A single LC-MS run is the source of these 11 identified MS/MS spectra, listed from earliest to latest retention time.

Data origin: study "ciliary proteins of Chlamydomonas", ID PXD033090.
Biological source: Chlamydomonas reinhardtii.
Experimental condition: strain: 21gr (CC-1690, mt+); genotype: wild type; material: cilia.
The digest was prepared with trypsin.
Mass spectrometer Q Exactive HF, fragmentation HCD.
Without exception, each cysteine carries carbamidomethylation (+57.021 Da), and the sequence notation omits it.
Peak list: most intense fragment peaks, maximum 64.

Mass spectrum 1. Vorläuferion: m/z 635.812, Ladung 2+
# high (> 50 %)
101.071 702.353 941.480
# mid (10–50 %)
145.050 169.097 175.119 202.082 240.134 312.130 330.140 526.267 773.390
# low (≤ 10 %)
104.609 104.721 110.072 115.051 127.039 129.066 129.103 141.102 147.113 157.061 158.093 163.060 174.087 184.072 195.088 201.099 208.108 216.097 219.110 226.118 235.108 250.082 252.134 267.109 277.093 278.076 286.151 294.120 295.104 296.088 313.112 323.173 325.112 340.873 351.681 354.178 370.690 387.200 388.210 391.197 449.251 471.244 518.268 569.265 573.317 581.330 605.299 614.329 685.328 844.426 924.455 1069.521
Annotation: 175.12 [y1] | 518.27 [y4] | 605.30 [y5] | 702.35 [y6] | 351.68 [y6++] | 773.39 [y7] | 387.20 [y7++] | 844.43 [y8] | 941.48 [y9] | 471.24 [y9++] | 202.08 [b2] | 330.14 [b3] | 569.27 [b6] | 158.09 [y1-NH3] | 286.15 [y2-NH3] | 685.33 [y6-NH3] | 924.46 [y9-NH3] | 526.27 [y10-H2O++] | 184.07 [b2-H2O] | 312.13 [b3-H2O] | 313.11 [b3-NH3] | 174.09 [a2] | 141.10 [int(PA-CO)] | 169.10 [int(PA)] | 216.10 [int(SQ)] | 226.12 [int(QP)] | 240.13 [int(PAA)] | 101.07 [imm Q]
Putative peptide: NSQPAAPSSQQR (secure, 99%)
Species: Chlamydomonas reinhardtii

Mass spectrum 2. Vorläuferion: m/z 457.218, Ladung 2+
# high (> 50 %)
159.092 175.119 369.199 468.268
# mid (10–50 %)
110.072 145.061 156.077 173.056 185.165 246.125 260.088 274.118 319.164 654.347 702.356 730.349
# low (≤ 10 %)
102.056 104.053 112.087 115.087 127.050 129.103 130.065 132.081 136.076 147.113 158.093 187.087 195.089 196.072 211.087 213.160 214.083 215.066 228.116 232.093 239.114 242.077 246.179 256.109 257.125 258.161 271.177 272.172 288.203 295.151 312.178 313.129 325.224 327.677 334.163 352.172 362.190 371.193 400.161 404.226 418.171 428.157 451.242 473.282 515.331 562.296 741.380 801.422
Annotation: 175.12 [y1] | 312.18 [y2] | 369.20 [y3] | 468.27 [y4] | 654.35 [y5] | 327.68 [y5++] | 741.38 [y6] | 371.19 [y6++] | 173.06 [b2] | 260.09 [b3] | 158.09 [y1-NH3] | 295.15 [y2-NH3] | 352.17 [y3-NH3] | 451.24 [y4-NH3] | 319.16 [y5-NH3++] | 362.19 [y6-H2O++] | 242.08 [b3-H2O] | 428.16 [b4-H2O] | 145.06 [a2] | 232.09 [a3] | 195.09 [int(GH)] | 246.13 [int(SW-CO)] | 256.11 [int(SW-H2O)] | 274.12 [int(SW)] | 110.07 [imm H] | 112.09 [imm R-NH3] | 159.09 [imm W]
Putative peptide: DGSWVGHR (secure, 99%)
Species: Chlamydomonas reinhardtii

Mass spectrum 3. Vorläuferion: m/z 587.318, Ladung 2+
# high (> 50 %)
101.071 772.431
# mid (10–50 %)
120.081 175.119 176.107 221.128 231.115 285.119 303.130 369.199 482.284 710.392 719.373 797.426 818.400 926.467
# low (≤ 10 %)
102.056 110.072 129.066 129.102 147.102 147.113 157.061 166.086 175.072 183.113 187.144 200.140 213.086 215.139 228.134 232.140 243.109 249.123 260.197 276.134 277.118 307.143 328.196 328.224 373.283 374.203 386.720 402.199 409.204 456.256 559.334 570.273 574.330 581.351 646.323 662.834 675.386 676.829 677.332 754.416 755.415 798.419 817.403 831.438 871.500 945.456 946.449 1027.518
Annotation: 175.12 [y1] | 574.33 [y6] | 772.43 [y8] | 386.72 [y8++] | 871.50 [y9] | 175.07 [b2] | 303.13 [b3] | 402.20 [b4] | 754.42 [y8-H2O] | 157.06 [b2-H2O] | 285.12 [b3-H2O] | 374.20 [a4] | 101.07 [imm Q]
Putative peptide: SSQVPTGTLGAR (secure, 99%)
Species: Chlamydomonas reinhardtii
Likely co-fragmented peptide: FTESEVIHGR [z=2] - 232.14 [y2] | 249.12 [b2] | 369.20 [y3] | 482.28 [y4] | 581.35 [y5] | 710.39 [y6] | 797.43 [y7] | 926.47 [y8] | 1027.52 [y9]

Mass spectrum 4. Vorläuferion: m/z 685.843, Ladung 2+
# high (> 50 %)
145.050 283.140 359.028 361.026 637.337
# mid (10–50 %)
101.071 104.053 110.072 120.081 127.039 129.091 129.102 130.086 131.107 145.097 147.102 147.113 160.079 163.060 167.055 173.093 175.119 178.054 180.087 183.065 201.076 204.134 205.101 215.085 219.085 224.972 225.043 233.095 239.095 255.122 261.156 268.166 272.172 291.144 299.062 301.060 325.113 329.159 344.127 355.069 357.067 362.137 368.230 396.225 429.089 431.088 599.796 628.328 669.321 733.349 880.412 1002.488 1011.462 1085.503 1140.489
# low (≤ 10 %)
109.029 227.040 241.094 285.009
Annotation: 147.11 [y1] | 204.13 [y2] | 261.16 [y3] | 1085.50 [y10] | 599.80 [y11++] | 173.09 [b2] | 129.10 [y1-H2O] | 130.09 [y1-NH3] | 268.17 [b3-H2O] | 145.10 [a2] | 101.07 [imm Q] | 104.05 [imm M] | 110.07 [imm H]
Putative peptide: ATLADHEQMLGGK (probable, 90%)
Species: Chlamydomonas reinhardtii
Likely co-fragmented peptide: MTEMFSQQNEK [z=2] - 233.10 [b2] | 362.14 [b3] | 733.35 [y6] | 880.41 [y7] | 1011.46 [y8]

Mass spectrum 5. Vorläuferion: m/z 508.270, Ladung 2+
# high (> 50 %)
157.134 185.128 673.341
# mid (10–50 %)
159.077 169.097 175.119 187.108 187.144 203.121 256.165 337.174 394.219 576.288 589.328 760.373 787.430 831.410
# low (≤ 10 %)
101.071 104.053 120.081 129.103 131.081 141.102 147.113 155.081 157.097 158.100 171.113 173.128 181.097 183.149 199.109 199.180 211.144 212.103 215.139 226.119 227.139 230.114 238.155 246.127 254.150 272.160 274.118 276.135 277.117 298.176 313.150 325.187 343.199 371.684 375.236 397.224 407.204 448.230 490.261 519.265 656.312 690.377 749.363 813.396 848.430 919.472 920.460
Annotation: 175.12 [y1] | 448.23 [y3] | 519.27 [y4] | 576.29 [y5] | 673.34 [y6] | 337.17 [y6++] | 760.37 [y7] | 831.41 [y8] | 185.13 [b2] | 256.17 [b3] | 343.20 [b4] | 656.31 [y6-NH3] | 371.68 [y7-H2O++] | 813.40 [y8-H2O] | 407.20 [y8-H2O++] | 238.16 [b3-H2O] | 325.19 [b4-H2O] | 157.13 [a2] | 131.08 [int(AS-CO)] | 155.08 [int(PG)] | 159.08 [int(AS)] | 226.12 [int(PGA)] | 254.15 [int(LAS-H2O)] | 272.16 [int(LAS)] | 274.12 [int(SW)] | 313.15 [int(ASPG)]
Putative peptide: ALASPGASWR (secure, 99%)

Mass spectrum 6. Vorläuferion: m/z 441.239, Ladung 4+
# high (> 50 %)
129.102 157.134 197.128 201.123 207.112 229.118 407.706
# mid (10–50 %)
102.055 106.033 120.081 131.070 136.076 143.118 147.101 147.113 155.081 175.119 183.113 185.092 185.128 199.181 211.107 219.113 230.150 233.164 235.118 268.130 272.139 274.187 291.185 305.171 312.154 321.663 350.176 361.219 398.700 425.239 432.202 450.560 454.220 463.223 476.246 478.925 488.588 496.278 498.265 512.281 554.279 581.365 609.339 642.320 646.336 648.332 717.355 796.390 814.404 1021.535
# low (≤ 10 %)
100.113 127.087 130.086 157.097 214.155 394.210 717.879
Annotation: 147.11 [y1] | 609.34 [y5] | 305.17 [y5++] | 1021.54 [y9] | 717.88 [y13++] | 478.93 [y13+++] | 229.12 [b2] | 425.24 [b4] | 129.10 [y1-H2O] | 130.09 [y1-NH3] | 211.11 [b2-H2O] | 201.12 [a2] | 102.06 [imm E]
Putative peptide: VEVPSTKPSEVPHVEK (probable, 90%)
Species: Chlamydomonas reinhardtii

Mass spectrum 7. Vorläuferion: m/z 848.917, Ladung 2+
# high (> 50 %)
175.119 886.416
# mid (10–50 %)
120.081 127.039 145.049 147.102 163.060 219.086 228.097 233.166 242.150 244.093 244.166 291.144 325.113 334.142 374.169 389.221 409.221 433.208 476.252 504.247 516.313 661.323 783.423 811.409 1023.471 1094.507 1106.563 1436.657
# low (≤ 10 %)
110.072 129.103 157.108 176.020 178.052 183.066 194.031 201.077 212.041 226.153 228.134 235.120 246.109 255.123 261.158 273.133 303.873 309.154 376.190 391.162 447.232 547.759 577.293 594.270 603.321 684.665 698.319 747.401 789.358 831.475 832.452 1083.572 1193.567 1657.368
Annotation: 175.12 [y1] | 409.22 [y3] | 789.36 [y6] | 886.42 [y7] | 1023.47 [y8] | 1094.51 [y9] | 547.76 [y9++] | 1193.57 [y10] | 661.32 [y12++] | 1436.66 [y13] | 261.16 [b2] | 376.19 [b3] | 433.21 [b4] | 504.25 [b5] | 603.32 [b6] | 811.41 [b8] | 157.11 [y1-H2O] | 233.17 [a2] | 476.25 [a5] | 228.13 [int(GAV)] | 235.12 [int(HP)] | 242.15 [int(AVA)] | 244.09 [int(QD)] | 391.16 [int(QDF)] | 110.07 [imm H] | 120.08 [imm F]
Putative peptide: FLDGAVAHPHQDFSR (secure, 99%)
Species: Chlamydomonas reinhardtii

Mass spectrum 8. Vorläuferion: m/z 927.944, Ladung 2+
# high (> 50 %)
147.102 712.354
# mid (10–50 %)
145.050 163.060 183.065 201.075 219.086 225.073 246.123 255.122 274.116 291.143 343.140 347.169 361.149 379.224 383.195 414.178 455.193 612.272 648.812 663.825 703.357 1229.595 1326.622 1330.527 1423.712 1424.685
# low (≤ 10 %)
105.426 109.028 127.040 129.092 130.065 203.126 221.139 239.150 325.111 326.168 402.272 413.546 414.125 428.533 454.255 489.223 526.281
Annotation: 1229.60 [y10] | 1326.62 [y11] | 663.83 [y11++] | 1423.71 [y12] | 712.35 [y12++] | 274.12 [b2] | 361.15 [b3] | 703.36 [y12-H2O++] | 343.14 [b3-H2O] | 414.18 [b4-H2O] | 246.12 [a2] | 455.19 [int(PPME)]
Putative peptide: SWSAPPMESPRPEQQK (probable, 90%)
Species: Chlamydomonas reinhardtii

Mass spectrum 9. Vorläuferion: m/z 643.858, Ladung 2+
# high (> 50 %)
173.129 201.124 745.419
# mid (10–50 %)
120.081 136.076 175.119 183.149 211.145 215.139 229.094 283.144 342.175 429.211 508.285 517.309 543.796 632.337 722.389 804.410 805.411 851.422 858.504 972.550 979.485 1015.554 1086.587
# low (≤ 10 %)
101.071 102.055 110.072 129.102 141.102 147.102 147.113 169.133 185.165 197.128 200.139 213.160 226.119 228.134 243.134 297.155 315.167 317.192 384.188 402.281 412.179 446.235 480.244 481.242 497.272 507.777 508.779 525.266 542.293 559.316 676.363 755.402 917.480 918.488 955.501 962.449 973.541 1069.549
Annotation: 175.12 [y1] | 402.28 [y3] | 517.31 [y4] | 632.34 [y5] | 745.42 [y6] | 858.50 [y7] | 972.55 [y8] | 1086.59 [y9] | 543.80 [y9++] | 201.12 [b2] | 315.17 [b3] | 429.21 [b4] | 542.29 [b5] | 297.16 [b3-H2O] | 412.18 [b4-NH3] | 525.27 [b5-NH3] | 173.13 [a2] | 200.14 [int(LN-CO)] | 228.13 [int(LN)] | 229.09 [int(NN)] | 342.18 [int(LNN)]
Putative peptide: SLNNIIDDVKR (secure, 99%)
Species: Chlamydomonas reinhardtii

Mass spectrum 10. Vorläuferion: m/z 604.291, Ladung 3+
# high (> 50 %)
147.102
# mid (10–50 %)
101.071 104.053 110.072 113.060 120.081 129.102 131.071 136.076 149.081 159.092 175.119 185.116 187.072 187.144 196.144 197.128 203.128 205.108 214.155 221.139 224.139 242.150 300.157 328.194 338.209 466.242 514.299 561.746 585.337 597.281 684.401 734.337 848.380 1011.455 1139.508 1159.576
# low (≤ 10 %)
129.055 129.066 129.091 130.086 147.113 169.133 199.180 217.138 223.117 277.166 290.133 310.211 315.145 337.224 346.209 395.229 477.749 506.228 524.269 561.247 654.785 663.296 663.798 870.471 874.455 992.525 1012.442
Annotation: 175.12 [y1] | 466.24 [y4] | 597.28 [y5] | 734.34 [y6] | 848.38 [y7] | 1011.46 [y8] | 506.23 [y8++] | 1139.51 [y9] | 663.30 [y10++] | 242.15 [b2] | 561.75 [y9-NH3++] | 654.79 [y10-NH3++] | 224.14 [b2-H2O] | 337.22 [b3-H2O] | 338.21 [b3-NH3] | 101.07 [a1] | 214.16 [a2] | 104.05 [imm M] | 110.07 [imm H] | 136.08 [imm Y] | 159.09 [imm W] | 663.80 [y10++ isotope]
Putative peptide: QLIMWQYNHMGAYR (secure, 99%)
Species: Chlamydomonas reinhardtii

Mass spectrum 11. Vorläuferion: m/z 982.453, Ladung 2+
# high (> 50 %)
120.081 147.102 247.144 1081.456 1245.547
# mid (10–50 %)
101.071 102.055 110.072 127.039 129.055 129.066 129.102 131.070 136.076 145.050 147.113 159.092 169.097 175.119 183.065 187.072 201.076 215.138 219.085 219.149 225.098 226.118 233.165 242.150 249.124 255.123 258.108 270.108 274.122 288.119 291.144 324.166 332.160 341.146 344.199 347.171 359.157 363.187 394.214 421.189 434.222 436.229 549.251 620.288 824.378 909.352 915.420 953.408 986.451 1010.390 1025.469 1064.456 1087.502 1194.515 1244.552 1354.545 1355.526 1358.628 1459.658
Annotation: 147.11 [y1] | 363.19 [y3] | 434.22 [y4] | 549.25 [y5] | 620.29 [y6] | 824.38 [y8] | 1244.55 [y12] | 129.07 [b2] | 258.11 [b3] | 359.16 [b4] | 129.10 [y1-H2O] | 1064.46 [y11-NH3] | 341.15 [b4-H2O] | 101.07 [a2] | 270.11 [int(GET-H2O)] | 288.12 [int(GET)] | 102.06 [imm E] | 120.08 [imm F] | 136.08 [imm Y]
Putative peptide: AGETFTLYGAEGFADATDK (secure, 99%)
Species: Chlamydomonas reinhardtii